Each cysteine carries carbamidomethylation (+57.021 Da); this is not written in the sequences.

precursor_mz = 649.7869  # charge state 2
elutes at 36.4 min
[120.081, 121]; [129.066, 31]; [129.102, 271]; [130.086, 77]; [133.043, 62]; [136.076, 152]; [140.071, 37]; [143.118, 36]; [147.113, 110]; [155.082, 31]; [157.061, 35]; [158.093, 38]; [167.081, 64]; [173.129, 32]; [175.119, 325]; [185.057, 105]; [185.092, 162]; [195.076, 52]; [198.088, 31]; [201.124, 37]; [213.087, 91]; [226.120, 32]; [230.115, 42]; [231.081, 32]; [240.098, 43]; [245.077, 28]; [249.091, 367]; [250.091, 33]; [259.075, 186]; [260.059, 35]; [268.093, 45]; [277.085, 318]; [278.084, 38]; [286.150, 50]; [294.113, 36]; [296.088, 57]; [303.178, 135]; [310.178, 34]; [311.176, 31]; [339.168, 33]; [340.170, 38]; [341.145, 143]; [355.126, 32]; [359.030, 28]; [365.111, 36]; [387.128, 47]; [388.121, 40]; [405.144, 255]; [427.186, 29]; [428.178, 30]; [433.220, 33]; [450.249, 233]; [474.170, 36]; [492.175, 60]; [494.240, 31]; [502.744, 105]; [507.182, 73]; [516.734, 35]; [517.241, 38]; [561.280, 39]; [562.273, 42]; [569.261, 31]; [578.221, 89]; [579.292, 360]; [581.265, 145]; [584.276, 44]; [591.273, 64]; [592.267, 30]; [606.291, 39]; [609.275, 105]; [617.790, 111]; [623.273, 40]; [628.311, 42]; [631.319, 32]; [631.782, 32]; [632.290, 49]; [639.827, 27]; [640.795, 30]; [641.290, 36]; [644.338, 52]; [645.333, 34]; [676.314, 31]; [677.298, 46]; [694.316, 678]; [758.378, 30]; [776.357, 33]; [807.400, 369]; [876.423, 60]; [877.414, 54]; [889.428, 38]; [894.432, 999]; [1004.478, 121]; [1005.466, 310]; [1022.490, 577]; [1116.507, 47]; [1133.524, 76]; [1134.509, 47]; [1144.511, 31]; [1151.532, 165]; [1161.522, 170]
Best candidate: M(+15.99)EQSLDEFQR (confidence 99%)
Mods: oxidation on M1
Mass error: -1.2 ppm
Matched intensity: 65%
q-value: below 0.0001
Order not shown by the fragments: none
Peak identities: imm. F 120.081; y1-NH3 158.093; SL-CO internal 173.129; y1 175.119; SL internal 201.124; b2-CH4SO 213.087; DE internal 245.077; a2 249.091; b2-H2O 259.075; b2 277.085; y2-NH3 286.150; y2 303.178; b3-CH4SO 341.145; b3-NH3 388.121; b3 405.144; b4-CH4SO 428.178; y3-NH3 433.220; y3 450.249; b4-H2O 474.170; b4 492.175; y8-H2O^2 502.744; y4-H2O 561.280; y4 579.292; prec-CH4SO^2 617.790; y5 694.316; y6 807.400; y7-H2O 876.423; y7 894.432; y8-H2O 1004.478; y8-NH3 1005.466; y8 1022.490; y9-H2O 1133.524; y9-NH3 1134.509; y9 1151.532

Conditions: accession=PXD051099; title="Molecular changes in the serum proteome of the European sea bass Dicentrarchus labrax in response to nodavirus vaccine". Sampled organism(s): Dicentrarchus labrax. Serum proteins run briefly into SDS-PAGE, excised as a single band, trypsin digested; peptides separated by reverse-phase nanoLC (Vanquish Neo) and analysed label-free on an Orbitrap Exploris 480. Cleaved with trypsin. Tandem mass spectra were obtained on Orbitrap Exploris 480.